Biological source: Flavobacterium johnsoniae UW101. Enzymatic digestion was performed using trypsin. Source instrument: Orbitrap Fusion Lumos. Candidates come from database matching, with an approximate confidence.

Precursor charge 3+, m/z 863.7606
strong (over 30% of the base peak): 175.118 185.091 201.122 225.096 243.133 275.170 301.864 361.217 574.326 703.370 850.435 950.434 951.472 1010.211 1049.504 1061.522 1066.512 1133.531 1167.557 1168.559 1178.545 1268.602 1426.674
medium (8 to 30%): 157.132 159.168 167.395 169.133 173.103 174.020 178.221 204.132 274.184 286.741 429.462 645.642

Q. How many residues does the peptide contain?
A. The peptide has 23 residues.

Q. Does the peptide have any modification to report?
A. Yes, it bears oxidation on M4.

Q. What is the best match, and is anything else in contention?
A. TKVM[Oxidation]AQLDGTFLTTDTFENVSVR
Match probability: 99%
Could also be: nothing close

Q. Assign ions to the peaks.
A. 175.118 -> y1; 274.184 -> y2; 361.217 -> y3; 574.326 -> y5; 703.370 -> y6; 850.435 -> y7; 1066.512 -> y9; 1167.557 -> y10; 1268.602 -> y11; 1061.522 -> b10